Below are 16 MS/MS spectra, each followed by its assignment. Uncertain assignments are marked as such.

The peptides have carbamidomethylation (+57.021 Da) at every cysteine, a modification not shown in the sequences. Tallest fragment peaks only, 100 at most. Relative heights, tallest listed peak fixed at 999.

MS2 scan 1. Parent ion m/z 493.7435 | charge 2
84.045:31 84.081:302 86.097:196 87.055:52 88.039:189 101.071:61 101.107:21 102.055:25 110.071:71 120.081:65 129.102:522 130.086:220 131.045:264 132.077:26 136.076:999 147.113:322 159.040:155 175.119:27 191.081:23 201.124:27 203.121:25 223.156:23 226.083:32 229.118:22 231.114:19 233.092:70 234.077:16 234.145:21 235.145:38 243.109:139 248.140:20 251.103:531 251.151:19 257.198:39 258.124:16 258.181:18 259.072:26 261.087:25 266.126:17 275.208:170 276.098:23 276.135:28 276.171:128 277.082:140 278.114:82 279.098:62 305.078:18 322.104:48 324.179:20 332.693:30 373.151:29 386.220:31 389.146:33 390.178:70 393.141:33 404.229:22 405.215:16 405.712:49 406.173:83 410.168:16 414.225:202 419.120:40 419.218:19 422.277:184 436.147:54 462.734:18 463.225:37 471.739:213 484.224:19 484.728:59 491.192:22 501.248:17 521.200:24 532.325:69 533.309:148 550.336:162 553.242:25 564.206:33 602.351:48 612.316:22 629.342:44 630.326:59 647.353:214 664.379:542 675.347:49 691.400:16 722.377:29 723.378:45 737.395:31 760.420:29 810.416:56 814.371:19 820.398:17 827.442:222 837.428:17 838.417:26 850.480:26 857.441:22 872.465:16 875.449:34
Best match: (ac)-DYNQFKK isolated at M+2
Confidence: fairly high, 90%
PTMs: acetylation on the N-terminus
Elemental formula: C45H65N11O14
Share of listed intensity explained: 63%
Cleavages seen: 6 of 6
Residues whose order the peaks leave open: none
Ions assigned:
84.045  immonium Q-NH3
84.081  immonium K-NH3
87.055  immonium N
88.039  immonium D
101.071  immonium Q
101.107  immonium K
120.081  immonium F
129.102  y1-H2O
130.086  y1-NH3
136.076  immonium Y
147.113  y1
243.109  int. NQ
248.140  int. QF-CO
257.198  y2-H2O
258.181  y2-NH3
275.208  y2
276.135  int. QF
276.171  int. FK
278.114  int. YN
324.179  y5-NH3 2+
332.693  y5 2+
390.178  int. NQF
404.229  int. QFK
405.712  y6-NH3 2+
406.173  int. YNQ
414.225  y6 2+
422.277  y3
532.325  y4-H2O
533.309  y4-NH3
550.336  y4
553.242  int. YNQF
647.353  y5-NH3
664.379  y5
810.416  y6-NH3
827.442  y6

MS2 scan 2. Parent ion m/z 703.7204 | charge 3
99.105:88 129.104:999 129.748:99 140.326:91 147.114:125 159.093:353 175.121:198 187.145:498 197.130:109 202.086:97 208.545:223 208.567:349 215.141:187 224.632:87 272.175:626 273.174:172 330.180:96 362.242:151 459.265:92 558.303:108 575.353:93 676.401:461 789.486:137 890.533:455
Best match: not identified

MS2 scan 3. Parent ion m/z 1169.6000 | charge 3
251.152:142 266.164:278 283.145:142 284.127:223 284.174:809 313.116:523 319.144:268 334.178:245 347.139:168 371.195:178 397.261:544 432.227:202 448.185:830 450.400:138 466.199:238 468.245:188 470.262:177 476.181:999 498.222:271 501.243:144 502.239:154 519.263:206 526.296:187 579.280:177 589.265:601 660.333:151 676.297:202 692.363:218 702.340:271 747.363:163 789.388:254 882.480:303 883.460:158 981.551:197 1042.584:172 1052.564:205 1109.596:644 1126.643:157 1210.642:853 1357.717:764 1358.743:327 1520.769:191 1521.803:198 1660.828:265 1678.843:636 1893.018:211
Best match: not identified

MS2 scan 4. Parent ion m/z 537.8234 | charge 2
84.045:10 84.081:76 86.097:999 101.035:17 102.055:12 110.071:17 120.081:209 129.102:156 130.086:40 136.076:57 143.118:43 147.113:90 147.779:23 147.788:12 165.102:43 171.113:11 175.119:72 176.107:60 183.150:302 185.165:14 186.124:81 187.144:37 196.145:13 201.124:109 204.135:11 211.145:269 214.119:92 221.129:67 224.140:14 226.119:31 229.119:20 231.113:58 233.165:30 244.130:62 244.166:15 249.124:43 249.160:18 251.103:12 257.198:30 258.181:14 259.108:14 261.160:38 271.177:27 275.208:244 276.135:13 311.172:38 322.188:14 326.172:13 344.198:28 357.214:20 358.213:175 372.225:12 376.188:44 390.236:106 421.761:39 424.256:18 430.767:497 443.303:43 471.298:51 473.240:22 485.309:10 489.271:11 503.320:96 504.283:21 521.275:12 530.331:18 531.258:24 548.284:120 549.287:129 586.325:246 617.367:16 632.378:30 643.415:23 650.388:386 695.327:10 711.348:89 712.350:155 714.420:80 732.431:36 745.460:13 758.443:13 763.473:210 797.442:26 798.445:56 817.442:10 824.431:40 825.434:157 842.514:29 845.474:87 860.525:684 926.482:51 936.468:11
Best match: (ac)-GIPLFIDKK isolated at M+2
Confidence: fairly high, 90%
PTMs: acetylation on the N-terminus
Elemental formula: C52H85N11O13
Share of listed intensity explained: 72%
Cleavages seen: 7 of 8
Residues whose order the peaks leave open: G1-I2
Ions assigned:
84.081  immonium K-NH3
86.097  immonium L/I
120.081  immonium F
129.102  y1-H2O
130.086  y1-NH3
147.113  y1
183.150  int. IP-CO
201.124  int. ID-CO
211.145  int. IP
229.119  int. ID
233.165  int. LF-CO
244.130  int. DK
257.198  y2-H2O
258.181  y2-NH3
261.160  int. LF
275.208  y2
357.214  int. IDK
358.213  int. PLF
372.225  y3-H2O
376.188  int. FID
390.236  y3
421.761  y7-H2O 2+
430.767  y7 2+
471.298  int. IPLF
485.309  y4-H2O
489.271  int. LFID
503.320  y4
504.283  int. FIDK
586.325  int. PLFID
632.378  y5-H2O
650.388  y5
714.420  int. PLFIDK
745.460  y6-H2O
763.473  y6
798.445  b7
842.514  y7-H2O
860.525  y7

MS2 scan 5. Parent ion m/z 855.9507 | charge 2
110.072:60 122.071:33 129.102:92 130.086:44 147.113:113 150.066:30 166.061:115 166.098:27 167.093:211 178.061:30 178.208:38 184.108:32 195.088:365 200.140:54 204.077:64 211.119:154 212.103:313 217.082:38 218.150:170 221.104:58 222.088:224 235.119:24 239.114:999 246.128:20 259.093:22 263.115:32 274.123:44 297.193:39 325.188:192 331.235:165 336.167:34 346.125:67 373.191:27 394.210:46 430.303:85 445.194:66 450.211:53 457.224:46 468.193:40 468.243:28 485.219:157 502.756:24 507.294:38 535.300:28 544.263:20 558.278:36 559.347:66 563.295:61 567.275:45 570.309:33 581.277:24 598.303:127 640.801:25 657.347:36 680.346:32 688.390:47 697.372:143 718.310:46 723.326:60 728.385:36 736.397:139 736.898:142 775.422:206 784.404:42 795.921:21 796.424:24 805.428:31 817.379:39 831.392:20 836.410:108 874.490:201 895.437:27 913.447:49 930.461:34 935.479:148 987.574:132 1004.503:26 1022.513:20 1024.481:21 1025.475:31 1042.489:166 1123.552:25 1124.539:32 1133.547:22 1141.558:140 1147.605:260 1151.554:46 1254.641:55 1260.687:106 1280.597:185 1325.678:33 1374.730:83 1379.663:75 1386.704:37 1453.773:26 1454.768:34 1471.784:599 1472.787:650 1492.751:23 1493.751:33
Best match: THPNICIVSEEVLAK isolated at M+1
Confidence: high, 99%
PTMs: only the fixed ones
Elemental formula: C74H124N20O24S
Share of listed intensity explained: 75%
Cleavages seen: 13 of 14
Residues whose order the peaks leave open: T1-H2
Ions assigned:
110.072  immonium H
129.102  y1-H2O
130.086  y1-NH3
147.113  y1
184.108  int. PN-CO
200.140  y2-H2O
211.119  a2
212.103  int. PN
217.082  int. SE
218.150  y2
221.104  b2-H2O
235.119  int. HP
239.114  b2
246.128  int. IC-CO
259.093  int. EE
274.123  int. IC
325.188  int. PNI
331.235  y3
336.167  b3
346.125  int. SEE
373.191  int. CIV
430.303  y4
445.194  int. VSEE
450.211  b4
468.243  b8 2+
485.219  int. PNIC
502.756  b9-H2O 2+
535.300  a5
559.347  y5
563.295  b5
567.275  b10-H2O 2+
598.303  int. PNICI
640.801  b11 2+
688.390  y6
697.372  int. PNICIV
723.326  b6
736.397  y13 2+
736.898  y13 2+ 13C
775.422  y7
795.921  y14-H2O 2+
796.424  y14-H2O 2+ 13C
836.410  b7
874.490  y8
935.479  b8
987.574  y9
1004.503  b9-H2O
1022.513  b9
1123.552  a10
1124.539  a10 13C
1133.547  b10-H2O
1147.605  y10
1151.554  b10
1260.687  y11
1280.597  b11
1374.730  y12
1379.663  b12
1453.773  y13-H2O
1454.768  y13-NH3
1471.784  y13
1472.787  y13 13C
1492.751  b13
1493.751  b13 13C

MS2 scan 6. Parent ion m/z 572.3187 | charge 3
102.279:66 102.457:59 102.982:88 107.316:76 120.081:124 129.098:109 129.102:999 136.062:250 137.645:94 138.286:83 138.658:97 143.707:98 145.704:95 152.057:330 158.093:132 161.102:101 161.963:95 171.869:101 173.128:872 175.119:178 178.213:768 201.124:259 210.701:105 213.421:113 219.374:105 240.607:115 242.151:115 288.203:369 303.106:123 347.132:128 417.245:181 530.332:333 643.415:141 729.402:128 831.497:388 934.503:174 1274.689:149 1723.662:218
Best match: LN(deam)VIEGEKSTILELR
Confidence: fairly high, 85%
PTMs: deamidation on N2
Elemental formula: C75H131N19O26
Share of listed intensity explained: 27%
Cleavages seen: 7 of 14
Residues whose order the peaks leave open: L1-I4, E5-K8, S9-T10
Ions assigned:
158.093  y1-NH3
175.119  y1
201.124  a2
288.203  y2
417.245  y3
530.332  y4
643.415  y5
831.497  y7
1274.689  y11

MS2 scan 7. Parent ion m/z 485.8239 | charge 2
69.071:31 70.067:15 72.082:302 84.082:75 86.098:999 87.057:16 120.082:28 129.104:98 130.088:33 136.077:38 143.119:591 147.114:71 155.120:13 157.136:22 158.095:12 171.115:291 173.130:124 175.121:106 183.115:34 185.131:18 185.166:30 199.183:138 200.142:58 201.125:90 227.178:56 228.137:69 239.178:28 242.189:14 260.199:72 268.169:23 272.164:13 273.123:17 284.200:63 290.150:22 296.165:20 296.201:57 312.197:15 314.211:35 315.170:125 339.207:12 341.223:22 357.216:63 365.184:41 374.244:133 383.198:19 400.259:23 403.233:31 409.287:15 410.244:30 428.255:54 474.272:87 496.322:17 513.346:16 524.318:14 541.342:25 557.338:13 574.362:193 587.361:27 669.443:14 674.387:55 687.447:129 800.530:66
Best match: (ac)-KISLINIK
Confidence: fairly high, 95%
PTMs: acetylation on the N-terminus
Elemental formula: C45H83N11O12
Share of listed intensity explained: 70%
Cleavages seen: 5 of 7
Residues whose order the peaks leave open: S3-I5
Ions assigned:
84.082  immonium K-NH3
86.098  immonium L/I
87.057  immonium N
129.104  y1-H2O
130.088  y1-NH3
143.119  a1
147.114  y1
171.115  b1
173.130  int. IS-CO
183.115  int. IS-H2O
199.183  int. LI-CO
200.142  int. IN-CO
201.125  int. IS
227.178  int. LI
228.137  int. IN
242.189  y2-H2O
260.199  y2
284.200  b2
296.201  int. ISL-H2O
314.211  int. ISL
341.223  int. LIN
357.216  y3-NH3
374.244  y3
428.255  int. SLIN
687.447  y6
800.530  y7

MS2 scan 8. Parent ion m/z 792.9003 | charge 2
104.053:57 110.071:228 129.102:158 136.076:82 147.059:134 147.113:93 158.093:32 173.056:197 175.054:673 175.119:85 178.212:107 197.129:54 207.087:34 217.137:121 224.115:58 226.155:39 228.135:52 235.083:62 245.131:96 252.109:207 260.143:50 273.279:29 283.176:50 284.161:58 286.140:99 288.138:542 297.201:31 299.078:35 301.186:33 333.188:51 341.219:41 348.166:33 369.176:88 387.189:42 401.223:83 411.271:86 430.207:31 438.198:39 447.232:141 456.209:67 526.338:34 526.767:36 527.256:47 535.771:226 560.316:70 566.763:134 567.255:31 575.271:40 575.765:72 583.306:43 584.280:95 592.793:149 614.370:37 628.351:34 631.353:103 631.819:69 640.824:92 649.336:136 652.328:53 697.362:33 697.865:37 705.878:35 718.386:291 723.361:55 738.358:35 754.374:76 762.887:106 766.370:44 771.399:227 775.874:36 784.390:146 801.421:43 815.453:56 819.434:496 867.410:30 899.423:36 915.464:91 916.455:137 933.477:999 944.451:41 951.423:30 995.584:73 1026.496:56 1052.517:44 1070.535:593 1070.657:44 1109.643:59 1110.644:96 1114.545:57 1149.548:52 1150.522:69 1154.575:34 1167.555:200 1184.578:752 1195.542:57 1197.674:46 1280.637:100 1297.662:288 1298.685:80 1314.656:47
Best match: (ac)-MIINHNTSAINASR isolated at M+1
Confidence: high, 99%
PTMs: acetylation on the N-terminus
Elemental formula: C65H110N22O22S
Share of listed intensity explained: 53%
Cleavages seen: 12 of 13
Residues whose order the peaks leave open: A12-S13
Ions assigned:
104.053  immonium M
110.071  immonium H
158.093  y1-NH3
175.119  y1
224.115  int. NH-CO
228.135  int. IN
252.109  int. NH
333.188  y3
341.219  int. IIN
430.207  y4-NH3
447.232  y4
526.767  y10-H2O 2+
527.256  y10-NH3 2+
535.771  y10 2+
560.316  y5
584.280  y11-NH3 2+
592.793  y11 2+
631.353  y6
640.824  y12-NH3 2+
649.336  y12 2+
697.362  y13-NH3 2+
697.865  y13-NH3 2+ 13C
705.878  y13 2+
718.386  y7
801.421  y8-H2O
819.434  y8
915.464  y9-H2O
916.455  y9-NH3
933.477  y9
1052.517  y10-H2O
1070.535  y10
1167.555  y11-NH3
1184.578  y11
1280.637  y12-NH3
1297.662  y12
1298.685  y12 13C

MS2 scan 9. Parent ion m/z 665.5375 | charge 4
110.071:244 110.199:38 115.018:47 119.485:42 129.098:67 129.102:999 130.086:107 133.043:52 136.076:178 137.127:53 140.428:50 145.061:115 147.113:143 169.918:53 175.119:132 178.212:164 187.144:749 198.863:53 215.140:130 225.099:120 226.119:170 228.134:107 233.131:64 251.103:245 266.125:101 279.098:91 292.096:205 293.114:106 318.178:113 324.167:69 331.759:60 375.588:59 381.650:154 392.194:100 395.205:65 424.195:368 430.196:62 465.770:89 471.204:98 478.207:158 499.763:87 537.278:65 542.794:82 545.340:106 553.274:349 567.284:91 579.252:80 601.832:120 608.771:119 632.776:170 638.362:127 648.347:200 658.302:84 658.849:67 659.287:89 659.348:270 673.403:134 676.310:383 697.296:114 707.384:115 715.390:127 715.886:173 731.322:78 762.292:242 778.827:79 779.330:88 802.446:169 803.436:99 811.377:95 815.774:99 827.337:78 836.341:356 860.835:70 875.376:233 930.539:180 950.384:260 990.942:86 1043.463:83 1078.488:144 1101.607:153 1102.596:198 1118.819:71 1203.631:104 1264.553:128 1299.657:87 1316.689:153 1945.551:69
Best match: SGM(ox)VSHM(ox)IIDYEGEKNCPTCGNK
Confidence: high, 99%
PTMs: oxidation on M3 and oxidation on M7
Elemental formula: C107H171N31O40S4
Share of listed intensity explained: 41%
Cleavages seen: 14 of 22
Residues whose order the peaks leave open: S1-G2, V4-M7, I9-D10, G13-E14, T19-C20, G21-N22
Ions assigned:
110.071  immonium H
129.102  y1-H2O
130.086  y1-NH3
133.043  immonium C(cam)
136.076  immonium Y
145.061  b2
147.113  y1
292.096  b3
318.178  y3
324.167  int. VSH
381.650  b7 2+
471.204  int. M(ox)VSH
579.252  y5
632.776  y11 2+
658.302  y6-H2O
659.287  y6-NH3
676.310  y6
697.296  y12 2+
762.292  b7
778.827  y13 2+
779.330  y13 2+ 13C
811.377  b8-CH4SO
827.337  y14-H2O 2+
836.341  y7
875.376  b8
950.384  y8
1078.488  y9
1264.553  y11

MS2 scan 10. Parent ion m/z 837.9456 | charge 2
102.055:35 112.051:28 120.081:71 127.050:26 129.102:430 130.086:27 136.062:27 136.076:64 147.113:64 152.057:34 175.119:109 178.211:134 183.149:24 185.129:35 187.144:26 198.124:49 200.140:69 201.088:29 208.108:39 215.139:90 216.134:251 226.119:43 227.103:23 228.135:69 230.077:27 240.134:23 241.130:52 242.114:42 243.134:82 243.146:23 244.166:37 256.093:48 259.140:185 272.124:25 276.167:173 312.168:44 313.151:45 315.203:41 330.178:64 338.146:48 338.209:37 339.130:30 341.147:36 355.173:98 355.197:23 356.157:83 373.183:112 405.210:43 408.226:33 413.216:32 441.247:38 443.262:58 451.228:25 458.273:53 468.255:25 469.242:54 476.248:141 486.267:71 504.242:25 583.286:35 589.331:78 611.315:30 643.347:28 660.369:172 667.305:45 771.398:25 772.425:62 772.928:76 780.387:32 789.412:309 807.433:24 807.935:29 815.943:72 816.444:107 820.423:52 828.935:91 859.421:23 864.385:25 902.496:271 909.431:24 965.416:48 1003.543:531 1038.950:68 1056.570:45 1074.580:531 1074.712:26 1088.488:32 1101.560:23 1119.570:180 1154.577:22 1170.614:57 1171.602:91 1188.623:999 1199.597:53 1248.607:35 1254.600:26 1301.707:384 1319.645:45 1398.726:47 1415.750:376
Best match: (ac)-SKN(deam)INATIEAIAETR isolated at M+1
Confidence: medium, 70%
Other candidates: (ac)-SKNINATIEAIAETR isolated at M+2 - very low, 20%
The extra dalton could be deamidation or an isotope peak.
Ions assigned (top candidate):
102.055  a1
175.119  y1
185.129  int. AI
187.144  int. TI-CO
200.140  int. IN-CO
201.088  int. EA
215.139  int. TI
228.135  int. IN
240.134  b2-H2O
243.134  int. IE
259.140  y2-NH3
276.167  y2
405.210  y3
476.248  y4
589.331  y5
643.347  y6-NH3
660.369  y6
771.398  y7-H2O
789.412  y7
828.935  precursor-NH3 2+
902.496  y8
1003.543  y9
1056.570  y10-H2O
1074.580  y10
1170.614  y11-H2O
1171.602  y11-NH3
1188.623  y11
1301.707  y12
1398.726  b13

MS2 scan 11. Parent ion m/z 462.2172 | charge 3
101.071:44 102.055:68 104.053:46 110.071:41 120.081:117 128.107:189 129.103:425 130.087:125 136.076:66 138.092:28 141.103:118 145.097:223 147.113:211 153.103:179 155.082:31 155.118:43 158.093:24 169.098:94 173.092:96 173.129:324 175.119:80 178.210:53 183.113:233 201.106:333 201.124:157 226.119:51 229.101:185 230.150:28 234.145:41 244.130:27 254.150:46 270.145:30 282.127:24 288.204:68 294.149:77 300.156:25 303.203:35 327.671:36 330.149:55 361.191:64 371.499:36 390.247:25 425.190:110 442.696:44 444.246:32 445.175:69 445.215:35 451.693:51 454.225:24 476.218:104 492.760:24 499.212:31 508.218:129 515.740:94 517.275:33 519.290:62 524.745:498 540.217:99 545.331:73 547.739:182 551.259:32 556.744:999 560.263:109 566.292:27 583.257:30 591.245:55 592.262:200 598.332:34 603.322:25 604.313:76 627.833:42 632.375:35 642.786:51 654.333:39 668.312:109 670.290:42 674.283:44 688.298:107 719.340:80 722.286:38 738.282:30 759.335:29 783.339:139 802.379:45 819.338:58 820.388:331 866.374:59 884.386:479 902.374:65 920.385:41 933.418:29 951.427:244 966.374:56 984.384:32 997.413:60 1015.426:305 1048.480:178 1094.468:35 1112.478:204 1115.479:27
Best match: VTAPMTDKDMM(ox)K isolated at M+1
Confidence: fairly high, 90%
Other candidates: VTAPMTDKDM(ox)MK isolated at M+1 - very low, 5%
The peaks do not settle the modification site.
PTMs: oxidation on M11
Elemental formula: C56H98N14O20S3
Share of listed intensity explained: 76%
Cleavages seen: 11 of 11
Residues whose order the peaks leave open: none
Ions assigned (top candidate):
104.053  immonium M
129.103  y1-H2O
130.087  y1-NH3
141.103  int. AP-CO
145.097  int. TA-CO
147.113  y1
155.082  int. TA-H2O
169.098  int. AP
173.092  int. TA
173.129  a2
183.113  b2-H2O
201.106  int. PM-CO
201.124  b2
229.101  int. PM
230.150  y2-CH4SO
244.130  int. DK
254.150  b3-H2O
270.145  int. TAP
294.149  y2
330.149  int. PMT
361.191  y3-CH4SO
371.499  y9 3+
425.190  y3
442.696  y7 2+
445.175  int. PMTD
476.218  y4-CH4SO
499.212  y8-H2O 2+
508.218  y8 2+
524.745  y9-CH4SO 2+
540.217  y4
547.739  y9-H2O 2+
556.744  y9 2+
560.263  y10-CH4SO 2+
583.257  y10-H2O 2+
592.262  y10 2+
604.313  y5-CH4SO
642.786  y11 2+
668.312  y5
688.298  int. PMTDKD
719.340  y6-CH4SO
783.339  y6
820.388  y7-CH4SO
866.374  y7-H2O
884.386  y7
951.427  y8-CH4SO
997.413  y8-H2O
1015.426  y8
1048.480  y9-CH4SO
1094.468  y9-H2O
1112.478  y9

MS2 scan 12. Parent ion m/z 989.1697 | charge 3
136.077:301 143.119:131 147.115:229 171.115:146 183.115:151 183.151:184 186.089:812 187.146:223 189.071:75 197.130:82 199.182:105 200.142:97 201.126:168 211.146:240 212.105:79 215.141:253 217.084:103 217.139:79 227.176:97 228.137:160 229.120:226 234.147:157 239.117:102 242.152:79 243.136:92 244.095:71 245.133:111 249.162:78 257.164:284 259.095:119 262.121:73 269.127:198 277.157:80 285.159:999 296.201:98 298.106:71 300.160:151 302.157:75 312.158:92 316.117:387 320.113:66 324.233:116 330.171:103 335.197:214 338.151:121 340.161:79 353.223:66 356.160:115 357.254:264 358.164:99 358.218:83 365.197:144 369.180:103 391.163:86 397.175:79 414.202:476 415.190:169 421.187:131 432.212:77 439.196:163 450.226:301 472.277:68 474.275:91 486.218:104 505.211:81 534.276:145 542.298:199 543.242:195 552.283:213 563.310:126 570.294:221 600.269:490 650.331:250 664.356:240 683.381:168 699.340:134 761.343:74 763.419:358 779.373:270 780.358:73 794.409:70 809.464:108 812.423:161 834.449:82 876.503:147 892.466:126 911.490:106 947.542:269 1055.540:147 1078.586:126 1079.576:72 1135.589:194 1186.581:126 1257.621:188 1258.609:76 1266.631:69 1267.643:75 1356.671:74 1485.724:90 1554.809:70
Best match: unassigned

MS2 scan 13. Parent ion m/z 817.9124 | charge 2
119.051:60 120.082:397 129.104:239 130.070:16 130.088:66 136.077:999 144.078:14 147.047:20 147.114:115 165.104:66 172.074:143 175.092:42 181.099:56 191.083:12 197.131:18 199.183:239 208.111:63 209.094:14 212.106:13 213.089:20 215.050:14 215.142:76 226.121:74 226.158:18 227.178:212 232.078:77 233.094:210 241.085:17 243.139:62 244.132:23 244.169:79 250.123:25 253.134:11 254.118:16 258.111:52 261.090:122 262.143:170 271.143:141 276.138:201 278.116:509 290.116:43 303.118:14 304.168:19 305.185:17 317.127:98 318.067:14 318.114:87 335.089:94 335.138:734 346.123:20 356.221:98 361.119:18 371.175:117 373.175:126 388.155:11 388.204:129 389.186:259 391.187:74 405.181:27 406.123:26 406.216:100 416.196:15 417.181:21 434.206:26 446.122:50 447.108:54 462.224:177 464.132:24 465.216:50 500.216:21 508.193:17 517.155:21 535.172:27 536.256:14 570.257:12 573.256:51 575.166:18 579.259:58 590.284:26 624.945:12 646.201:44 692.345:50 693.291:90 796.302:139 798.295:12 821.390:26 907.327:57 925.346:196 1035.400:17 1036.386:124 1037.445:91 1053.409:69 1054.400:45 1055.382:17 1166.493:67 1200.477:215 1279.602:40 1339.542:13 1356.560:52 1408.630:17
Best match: no reliable match

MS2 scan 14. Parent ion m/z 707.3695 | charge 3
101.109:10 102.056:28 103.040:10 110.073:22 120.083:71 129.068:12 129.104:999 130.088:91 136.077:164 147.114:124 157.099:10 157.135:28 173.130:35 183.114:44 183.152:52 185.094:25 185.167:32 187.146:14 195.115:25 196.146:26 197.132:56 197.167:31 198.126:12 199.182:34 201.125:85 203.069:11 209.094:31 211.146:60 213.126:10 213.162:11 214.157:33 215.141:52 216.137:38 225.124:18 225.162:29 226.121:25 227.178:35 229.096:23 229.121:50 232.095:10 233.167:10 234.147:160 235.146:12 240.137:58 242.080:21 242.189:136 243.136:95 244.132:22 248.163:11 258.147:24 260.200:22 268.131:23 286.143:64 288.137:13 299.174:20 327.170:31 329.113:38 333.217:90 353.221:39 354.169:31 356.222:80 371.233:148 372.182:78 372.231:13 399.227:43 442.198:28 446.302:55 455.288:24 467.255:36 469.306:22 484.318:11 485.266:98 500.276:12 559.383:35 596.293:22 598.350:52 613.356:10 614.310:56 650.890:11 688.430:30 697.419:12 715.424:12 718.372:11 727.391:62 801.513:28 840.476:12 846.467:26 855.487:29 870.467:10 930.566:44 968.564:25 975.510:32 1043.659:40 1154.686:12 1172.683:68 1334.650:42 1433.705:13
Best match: no peptide assigned

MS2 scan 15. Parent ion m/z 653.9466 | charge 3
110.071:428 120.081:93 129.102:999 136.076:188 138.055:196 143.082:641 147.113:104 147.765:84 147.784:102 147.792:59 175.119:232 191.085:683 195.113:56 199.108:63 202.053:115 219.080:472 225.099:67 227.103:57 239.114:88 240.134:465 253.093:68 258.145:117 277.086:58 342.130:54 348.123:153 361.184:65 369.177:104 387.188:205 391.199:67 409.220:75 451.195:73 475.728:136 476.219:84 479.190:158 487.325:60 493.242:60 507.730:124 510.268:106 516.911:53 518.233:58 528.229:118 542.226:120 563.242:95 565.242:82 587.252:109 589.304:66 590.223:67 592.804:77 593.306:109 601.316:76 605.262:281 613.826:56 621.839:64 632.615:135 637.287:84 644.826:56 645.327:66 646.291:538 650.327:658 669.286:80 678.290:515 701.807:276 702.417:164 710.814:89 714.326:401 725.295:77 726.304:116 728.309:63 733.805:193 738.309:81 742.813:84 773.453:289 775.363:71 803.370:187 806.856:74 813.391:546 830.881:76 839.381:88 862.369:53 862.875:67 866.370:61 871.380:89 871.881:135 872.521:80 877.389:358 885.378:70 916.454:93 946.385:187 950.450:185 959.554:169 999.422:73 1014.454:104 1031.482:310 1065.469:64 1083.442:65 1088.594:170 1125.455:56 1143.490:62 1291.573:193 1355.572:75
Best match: SMEKEPEDHYGM(ox)TSFR
Confidence: high, 99%
PTMs: oxidation on M12
Elemental formula: C82H122N22O30S2
Share of listed intensity explained: 56%
Cleavages seen: 11 of 15
Residues whose order the peaks leave open: S1-M2, P6-E7, G11-M12, S14-F15
Ions assigned:
110.071  immonium H
120.081  immonium F
136.076  immonium Y
175.119  y1
191.085  a2
219.080  b2
342.130  int. PED
348.123  b3
369.177  int. EKE-H2O
387.188  int. EKE
409.220  y3
475.728  y8-CH4SO 2+
476.219  b4
479.190  int. PEDH
493.242  y4-NH3
507.730  y8 2+
510.268  y4
518.233  int. MEKE
542.226  b9 2+
565.242  y9 2+
587.252  b5-H2O
593.306  y5-CH4SO
605.262  b5
632.615  precursor-CH4SO 3+
646.291  y11-CH4SO 2+
650.327  y6-CH4SO
669.286  y11-H2O 2+
678.290  y11 2+
710.814  y12-CH4SO 2+
714.326  y6
733.805  y12-H2O 2+
742.813  y12 2+
806.856  y13 2+
813.391  y7-CH4SO
839.381  y14-CH4SO 2+
862.369  y14-H2O 2+
862.875  y14-H2O 2+ 13C
871.380  y14 2+
871.881  y14 2+ 13C
877.389  y7
946.385  b8
950.450  y8-CH4SO
1014.454  y8
1065.469  y9-CH4SO
1083.442  b9
1291.573  y11-CH4SO
1355.572  y11

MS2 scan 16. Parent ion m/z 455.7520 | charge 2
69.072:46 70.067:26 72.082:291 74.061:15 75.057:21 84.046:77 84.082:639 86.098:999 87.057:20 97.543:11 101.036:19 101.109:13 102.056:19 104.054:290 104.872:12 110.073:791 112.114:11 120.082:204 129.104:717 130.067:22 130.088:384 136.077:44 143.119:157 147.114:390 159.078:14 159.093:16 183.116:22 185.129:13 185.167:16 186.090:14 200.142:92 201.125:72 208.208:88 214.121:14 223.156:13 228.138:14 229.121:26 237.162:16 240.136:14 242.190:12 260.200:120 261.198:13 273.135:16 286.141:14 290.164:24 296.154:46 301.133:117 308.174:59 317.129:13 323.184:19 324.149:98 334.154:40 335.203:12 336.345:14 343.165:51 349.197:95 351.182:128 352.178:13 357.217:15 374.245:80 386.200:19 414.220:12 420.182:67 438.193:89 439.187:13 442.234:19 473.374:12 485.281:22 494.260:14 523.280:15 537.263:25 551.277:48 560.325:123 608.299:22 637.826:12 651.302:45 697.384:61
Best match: KIN(deam)T(ph)LLK
Confidence: fairly high, 90%
PTMs: deamidation on N3 and phosphorylation on T4
Elemental formula: C38H72N9O14P
Share of listed intensity explained: 45%
Cleavages seen: 4 of 6
Residues whose order the peaks leave open: K1-I2, T4-L5
Ions assigned:
84.082  immonium K-NH3
86.098  immonium L/I
101.109  a1
129.104  y1-H2O
130.088  y1-NH3
147.114  y1
242.190  b2
260.200  y2
261.198  y2 13C
357.217  b3

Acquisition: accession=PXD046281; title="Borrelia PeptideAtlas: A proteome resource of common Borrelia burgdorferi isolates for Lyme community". Taxonomy: Borreliella burgdorferi.